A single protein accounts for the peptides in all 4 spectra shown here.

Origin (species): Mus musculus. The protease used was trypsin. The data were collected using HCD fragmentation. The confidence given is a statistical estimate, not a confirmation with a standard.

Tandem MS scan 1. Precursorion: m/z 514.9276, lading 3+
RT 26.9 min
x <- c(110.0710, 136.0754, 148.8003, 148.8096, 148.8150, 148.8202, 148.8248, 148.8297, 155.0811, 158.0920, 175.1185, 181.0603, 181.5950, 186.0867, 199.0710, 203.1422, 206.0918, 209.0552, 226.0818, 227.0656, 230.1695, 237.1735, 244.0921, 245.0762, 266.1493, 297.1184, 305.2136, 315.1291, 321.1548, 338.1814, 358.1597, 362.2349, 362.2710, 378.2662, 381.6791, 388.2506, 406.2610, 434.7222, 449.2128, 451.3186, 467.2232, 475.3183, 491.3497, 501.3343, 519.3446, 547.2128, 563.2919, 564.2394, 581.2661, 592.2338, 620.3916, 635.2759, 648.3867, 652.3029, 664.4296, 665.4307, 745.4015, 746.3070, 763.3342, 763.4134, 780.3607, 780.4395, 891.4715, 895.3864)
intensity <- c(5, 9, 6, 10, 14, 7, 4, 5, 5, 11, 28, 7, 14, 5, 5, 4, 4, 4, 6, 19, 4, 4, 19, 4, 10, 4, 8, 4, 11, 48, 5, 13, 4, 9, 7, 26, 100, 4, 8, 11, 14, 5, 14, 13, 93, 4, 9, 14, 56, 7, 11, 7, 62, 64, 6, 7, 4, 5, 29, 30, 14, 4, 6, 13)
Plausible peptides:
  [TMTpro]-TLEDQANEYR (prob. 99%)
Peaks accounted for:
Imm-Y	136.0754
y1-NH3	158.0920
y1	175.1185
AN internal	186.0867
ED-H2O internal	227.0656
DQ internal	244.0921
ED internal	245.0762
tag ion	305.2136
DQA internal	315.1291
y2-NH3	321.1548
y2	338.1814
LED internal	358.1597
a1	378.2662
y6-H2O²⁺	381.6791
b1	406.2610
y3-H2O	449.2128
y3	467.2232
a2	491.3497
b2-H2O	501.3343
b2	519.3446
y4-NH3	564.2394
y4	581.2661
a3	620.3916
y5-NH3	635.2759
b3	648.3867
y5	652.3029
b4-H2O	745.4015
y6-NH3	763.3342
b4	763.4134
y6	780.3607
b5	891.4715
y7	895.3864

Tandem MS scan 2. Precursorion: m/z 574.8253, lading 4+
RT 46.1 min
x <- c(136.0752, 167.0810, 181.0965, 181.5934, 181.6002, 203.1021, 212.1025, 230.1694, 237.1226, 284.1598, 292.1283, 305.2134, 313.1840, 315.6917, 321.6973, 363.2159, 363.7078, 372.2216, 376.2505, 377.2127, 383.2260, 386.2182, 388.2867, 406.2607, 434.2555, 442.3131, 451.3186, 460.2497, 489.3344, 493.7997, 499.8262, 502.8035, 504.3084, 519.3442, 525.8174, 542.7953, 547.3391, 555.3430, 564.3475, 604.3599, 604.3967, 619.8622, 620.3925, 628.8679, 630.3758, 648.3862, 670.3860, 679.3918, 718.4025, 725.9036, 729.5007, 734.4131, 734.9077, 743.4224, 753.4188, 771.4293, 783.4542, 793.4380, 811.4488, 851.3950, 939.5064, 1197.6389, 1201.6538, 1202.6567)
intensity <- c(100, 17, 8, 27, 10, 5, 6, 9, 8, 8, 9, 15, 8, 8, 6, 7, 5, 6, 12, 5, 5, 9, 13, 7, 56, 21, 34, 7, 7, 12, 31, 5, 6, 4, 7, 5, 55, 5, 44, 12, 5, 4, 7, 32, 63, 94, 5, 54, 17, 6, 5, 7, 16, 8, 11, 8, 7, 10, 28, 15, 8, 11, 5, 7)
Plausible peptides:
  [TMTpro]-ELTYQTEEDK[TMTpro]K[TMTpro] (prob. 99%)
Peaks accounted for:
Imm-Y	136.0752
YQ internal	292.1283
tag ion	305.2134
a1	406.2607
b1	434.2555
y2²⁺	442.3131
y1	451.3186
y3²⁺	499.8262
a2	519.3442
b2	547.3391
y4-H2O²⁺	555.3430
y4²⁺	564.3475
y5-H2O²⁺	619.8622
a3	620.3925
y5²⁺	628.8679
b3-H2O	630.3758
b3	648.3862
y6-H2O²⁺	670.3860
y6²⁺	679.3918
y7-H2O²⁺	734.4131
y7-NH3²⁺	734.9077
y7²⁺	743.4224
a4	783.4542
b4-H2O	793.4380
b4	811.4488
b5	939.5064

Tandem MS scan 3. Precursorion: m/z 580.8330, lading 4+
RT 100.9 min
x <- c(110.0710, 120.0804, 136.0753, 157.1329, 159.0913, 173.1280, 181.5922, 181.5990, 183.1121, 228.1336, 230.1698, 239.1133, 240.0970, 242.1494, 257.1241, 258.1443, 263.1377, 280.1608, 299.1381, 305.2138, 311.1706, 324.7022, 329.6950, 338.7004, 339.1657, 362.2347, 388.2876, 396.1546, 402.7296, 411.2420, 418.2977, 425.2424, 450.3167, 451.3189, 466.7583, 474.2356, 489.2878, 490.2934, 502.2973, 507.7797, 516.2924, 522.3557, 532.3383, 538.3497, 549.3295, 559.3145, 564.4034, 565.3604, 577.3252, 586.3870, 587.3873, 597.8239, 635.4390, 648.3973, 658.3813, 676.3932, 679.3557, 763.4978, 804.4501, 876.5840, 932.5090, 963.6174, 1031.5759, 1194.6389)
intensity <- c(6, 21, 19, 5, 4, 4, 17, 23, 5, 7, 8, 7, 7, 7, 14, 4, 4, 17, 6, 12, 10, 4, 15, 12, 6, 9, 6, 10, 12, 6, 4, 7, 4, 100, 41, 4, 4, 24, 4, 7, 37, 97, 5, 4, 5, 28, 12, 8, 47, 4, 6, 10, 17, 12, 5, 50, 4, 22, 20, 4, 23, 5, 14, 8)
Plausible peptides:
  [TMTpro]-GQSVQQVYYSIGALAK[TMTpro] (prob. 99%)
Peaks accounted for:
Imm-Y	136.0753
VQ internal	228.1336
IGA internal	242.1494
QQ internal	257.1241
SIG internal	258.1443
VY internal	263.1377
tag ion	305.2138
b1	362.2347
y1	451.3189
b2	490.2934
y2	522.3557
a3	549.3295
b3-H2O	559.3145
b3	577.3252
y3	635.4390
a4	648.3973
b4-H2O	658.3813
b4	676.3932
y5	763.4978
b5	804.4501
y6	876.5840
b6	932.5090
y7	963.6174
b7	1031.5759
b8	1194.6389

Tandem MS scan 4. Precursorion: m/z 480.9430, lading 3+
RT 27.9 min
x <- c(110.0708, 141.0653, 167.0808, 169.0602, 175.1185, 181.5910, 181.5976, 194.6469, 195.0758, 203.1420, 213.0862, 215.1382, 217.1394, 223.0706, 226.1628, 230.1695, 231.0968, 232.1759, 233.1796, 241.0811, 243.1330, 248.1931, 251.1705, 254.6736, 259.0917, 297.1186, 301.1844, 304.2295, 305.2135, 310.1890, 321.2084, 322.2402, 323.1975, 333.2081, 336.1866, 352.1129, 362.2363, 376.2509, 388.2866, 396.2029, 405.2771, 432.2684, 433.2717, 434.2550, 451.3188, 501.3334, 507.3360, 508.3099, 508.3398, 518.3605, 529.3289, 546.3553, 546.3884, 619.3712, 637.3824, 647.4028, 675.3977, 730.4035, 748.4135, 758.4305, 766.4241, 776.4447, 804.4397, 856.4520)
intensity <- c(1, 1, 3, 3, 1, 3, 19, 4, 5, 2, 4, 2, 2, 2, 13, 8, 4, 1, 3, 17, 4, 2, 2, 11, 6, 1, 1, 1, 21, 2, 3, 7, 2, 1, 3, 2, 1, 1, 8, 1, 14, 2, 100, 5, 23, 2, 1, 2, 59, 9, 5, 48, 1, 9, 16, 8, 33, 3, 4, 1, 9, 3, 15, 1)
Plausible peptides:
  [TMTpro]-QLEEEGK[TMTpro] (prob. 99%)
Peaks accounted for:
LE-CO internal	215.1382
y1²⁺	226.1628
EE-CO internal	231.0968
EE-H2O internal	241.0811
LE internal	243.1330
y2²⁺	254.6736
EE internal	259.0917
tag ion	305.2135
y3-H2O²⁺	310.1890
a1	405.2771
b1	433.2717
y1	451.3188
y2	508.3398
a2	518.3605
b2-NH3	529.3289
b2	546.3553
y3-H2O	619.3712
y3	637.3824
a3	647.4028
b3	675.3977
y4-H2O	748.4135
y4	766.4241
a4	776.4447
b4	804.4397

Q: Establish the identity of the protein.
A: Myosin-6 (Myh6, Q02566).